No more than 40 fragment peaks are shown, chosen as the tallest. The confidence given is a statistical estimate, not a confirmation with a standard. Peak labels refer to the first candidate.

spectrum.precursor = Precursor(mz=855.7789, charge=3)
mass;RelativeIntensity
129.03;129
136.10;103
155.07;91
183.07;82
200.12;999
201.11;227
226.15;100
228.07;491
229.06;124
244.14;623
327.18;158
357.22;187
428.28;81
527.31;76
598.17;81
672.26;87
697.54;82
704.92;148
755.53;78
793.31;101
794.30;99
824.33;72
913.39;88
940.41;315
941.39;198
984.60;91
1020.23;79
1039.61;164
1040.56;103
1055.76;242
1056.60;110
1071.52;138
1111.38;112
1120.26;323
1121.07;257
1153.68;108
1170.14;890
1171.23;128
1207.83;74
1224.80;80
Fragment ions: [(129.03, "y1-H2O"), (136.10, "imm Y"), (200.12, "a2"), (226.15, "y2-H2O"), (228.07, "b2"), (244.14, "y2"), (327.18, "b3"), (357.22, "y3"), (428.28, "y4"), (527.31, "b5"), (598.17, "b6"), (793.31, "y7"), (940.41, "y8"), (941.39, "y8 isotope"), (984.60, "y18++"), (1020.23, "y19++"), (1039.61, "y9 or b10"), (1055.76, "y20++"), (1120.26, "y21++")]
Likeliest peptide: NIVEAAAVRDISEASVFDSYALPK
Confidence in the match: high
Modifications: none | Molecular formula: C114H181N29O38 | Calculated monoisotopic mass: 2564.3122 Da | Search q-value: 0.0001 | Observed mass: 2564.315 Da

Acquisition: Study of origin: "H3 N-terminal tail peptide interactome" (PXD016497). The analysed material came from Xenopus laevis. Sample details: material: egg extract; extract: biotinylated H3.3 N-terminal tail peptide pull-down, streptavidin beads. Proteins were digested with trypsin. Fragmentation by HCD; spectra measured on Orbitrap Fusion. Fragment tolerance: 0.5 m/z.